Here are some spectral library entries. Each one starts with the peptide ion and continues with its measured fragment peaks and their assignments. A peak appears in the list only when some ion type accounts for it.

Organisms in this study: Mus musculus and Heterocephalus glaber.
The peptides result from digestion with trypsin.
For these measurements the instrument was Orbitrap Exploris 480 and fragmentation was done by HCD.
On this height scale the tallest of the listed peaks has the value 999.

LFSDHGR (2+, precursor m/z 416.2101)
<pre>
m/z = 120.081 | h = 539 | ion = immonium F
m/z = 158.092 | h = 36 | ion = y1-NH3
m/z = 175.120 | h = 213 | ion = y1
m/z = 232.142 | h = 44 | ion = y2
m/z = 233.165 | h = 431 | ion = a2
m/z = 261.159 | h = 77 | ion = b2
m/z = 277.126 | h = 34 | ion = y5-H2O++
m/z = 286.133 | h = 123 | ion = y5++
m/z = 350.664 | h = 60 | ion = y6-H2O++
m/z = 352.172 | h = 67 | ion = y3-NH3
m/z = 359.668 | h = 283 | ion = y6++
m/z = 369.200 | h = 781 | ion = y3
m/z = 484.227 | h = 126 | ion = y4
m/z = 553.252 | h = 72 | ion = y5-H2O
m/z = 554.236 | h = 71 | ion = y5-NH3
m/z = 571.258 | h = 999 | ion = y5
m/z = 718.327 | h = 458 | ion = y6
</pre>
ID confidence: 99%

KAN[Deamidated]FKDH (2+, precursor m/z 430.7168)
<pre>
m/z = 110.071 | h = 358 | ion = immonium H
m/z = 120.081 | h = 67 | ion = immonium F
m/z = 156.077 | h = 820 | ion = y1
m/z = 182.130 | h = 57 | ion = b2-H2O
m/z = 183.113 | h = 141 | ion = b2-NH3
m/z = 200.140 | h = 141 | ion = b2
m/z = 244.129 | h = 53 | ion = KD internal
m/z = 253.094 | h = 164 | ion = y2-H2O
m/z = 271.103 | h = 494 | ion = y2
m/z = 276.171 | h = 68 | ion = FK internal
m/z = 287.169 | h = 50 | ion = a3
m/z = 297.158 | h = 77 | ion = b3-H2O
m/z = 298.138 | h = 66 | ion = b3-NH3
m/z = 315.167 | h = 397 | ion = b3
m/z = 381.190 | h = 76 | ion = y3-H2O
m/z = 391.198 | h = 120 | ion = N[Deamidated]FK internal
m/z = 399.199 | h = 263 | ion = y3
m/z = 421.712 | h = 184 | ion = precursor-H2O++
m/z = 422.203 | h = 425 | ion = precursor-NH3++
m/z = 444.226 | h = 59 | ion = b4-H2O
m/z = 462.234 | h = 114 | ion = b4
m/z = 506.226 | h = 221 | ion = N[Deamidated]FKD internal
m/z = 528.256 | h = 129 | ion = y4-H2O
m/z = 546.268 | h = 818 | ion = y4
m/z = 590.329 | h = 59 | ion = b5
m/z = 643.283 | h = 242 | ion = y5-H2O
m/z = 661.293 | h = 883 | ion = y5
m/z = 687.345 | h = 95 | ion = b6-H2O
m/z = 705.353 | h = 138 | ion = b6
m/z = 714.320 | h = 315 | ion = y6-H2O
m/z = 715.307 | h = 58 | ion = y6-NH3
m/z = 732.331 | h = 999 | ion = y6
</pre>
ID confidence: 99%

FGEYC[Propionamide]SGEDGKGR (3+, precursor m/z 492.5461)
<pre>
m/z = 120.081 | h = 999 | ion = immonium F
m/z = 136.076 | h = 267 | ion = immonium Y
m/z = 175.120 | h = 142 | ion = y1
m/z = 177.102 | h = 90 | ion = a2
m/z = 205.097 | h = 213 | ion = b2
m/z = 334.140 | h = 92 | ion = b3
m/z = 403.193 | h = 156 | ion = y8++
m/z = 417.256 | h = 202 | ion = y4
m/z = 481.701 | h = 80 | ion = y9-NH3++
m/z = 490.213 | h = 325 | ion = y9++
m/z = 532.284 | h = 190 | ion = y5
m/z = 571.748 | h = 152 | ion = y10++
m/z = 664.779 | h = 94 | ion = y12++
m/z = 718.340 | h = 366 | ion = y7
m/z = 805.376 | h = 581 | ion = y8
m/z = 979.431 | h = 256 | ion = y9
m/z = 1142.492 | h = 127 | ion = y10
</pre>
ID confidence: 90%

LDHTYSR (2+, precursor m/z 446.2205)
<pre>
m/z = 110.071 | h = 540 | ion = immonium H
m/z = 112.087 | h = 27 | ion = immonium R-NH3
m/z = 158.093 | h = 33 | ion = y1-NH3
m/z = 175.119 | h = 132 | ion = y1
m/z = 201.124 | h = 77 | ion = a2
m/z = 211.120 | h = 15 | ion = HT-CO internal
m/z = 225.099 | h = 59 | ion = DH-CO internal
m/z = 229.119 | h = 56 | ion = b2
m/z = 239.115 | h = 70 | ion = HT internal
m/z = 245.125 | h = 76 | ion = y2-NH3
m/z = 251.105 | h = 16 | ion = YS internal
m/z = 253.094 | h = 195 | ion = DH internal
m/z = 262.151 | h = 85 | ion = y2
m/z = 323.159 | h = 578 | ion = y5-H2O++
m/z = 332.165 | h = 607 | ion = y5++
m/z = 336.130 | h = 21 | ion = DHT-H2O internal
m/z = 348.167 | h = 82 | ion = b3-H2O
m/z = 354.140 | h = 32 | ion = DHT internal
m/z = 366.178 | h = 98 | ion = b3
m/z = 380.673 | h = 310 | ion = y6-H2O++
m/z = 389.678 | h = 334 | ion = y6++
m/z = 407.206 | h = 40 | ion = y3-H2O
m/z = 408.192 | h = 22 | ion = y3-NH3
m/z = 425.215 | h = 378 | ion = y3
m/z = 437.213 | h = 177 | ion = precursor-H2O++
m/z = 449.215 | h = 35 | ion = b4-H2O
m/z = 489.209 | h = 17 | ion = HTYS internal
m/z = 508.249 | h = 97 | ion = y4-H2O
m/z = 509.241 | h = 33 | ion = y4-NH3
m/z = 526.263 | h = 999 | ion = y4
m/z = 645.315 | h = 62 | ion = y5-H2O
m/z = 663.322 | h = 368 | ion = y5
m/z = 760.341 | h = 40 | ion = y6-H2O
m/z = 778.348 | h = 233 | ion = y6
</pre>
ID confidence: 99%

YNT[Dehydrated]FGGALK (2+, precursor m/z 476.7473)
<pre>
m/z = 120.081 | h = 100 | ion = immonium F
m/z = 129.102 | h = 179 | ion = y1-H2O
m/z = 130.086 | h = 144 | ion = y1-NH3
m/z = 136.076 | h = 999 | ion = immonium Y
m/z = 147.113 | h = 264 | ion = y1
m/z = 186.088 | h = 48 | ion = GGA internal
m/z = 203.119 | h = 41 | ion = T[Dehydrated]F-CO internal
m/z = 231.113 | h = 48 | ion = T[Dehydrated]F internal
m/z = 242.187 | h = 31 | ion = y2-H2O
m/z = 260.198 | h = 122 | ion = y2
m/z = 261.088 | h = 76 | ion = b2-NH3
m/z = 278.115 | h = 22 | ion = b2
m/z = 288.135 | h = 24 | ion = T[Dehydrated]FG internal
m/z = 331.236 | h = 30 | ion = y3
m/z = 333.158 | h = 27 | ion = a3
m/z = 345.156 | h = 40 | ion = NT[Dehydrated]F internal
m/z = 361.154 | h = 28 | ion = b3
m/z = 388.256 | h = 111 | ion = y4
m/z = 395.219 | h = 133 | ion = y8++
m/z = 445.278 | h = 473 | ion = y5
m/z = 468.232 | h = 65 | ion = precursor-NH3++
m/z = 592.348 | h = 147 | ion = y6
m/z = 605.237 | h = 30 | ion = b6-NH3
m/z = 675.382 | h = 22 | ion = y7
m/z = 676.267 | h = 30 | ion = b7-NH3
m/z = 693.305 | h = 36 | ion = b7
m/z = 772.395 | h = 47 | ion = y8-NH3
m/z = 789.425 | h = 253 | ion = y8
</pre>
ID confidence: 90%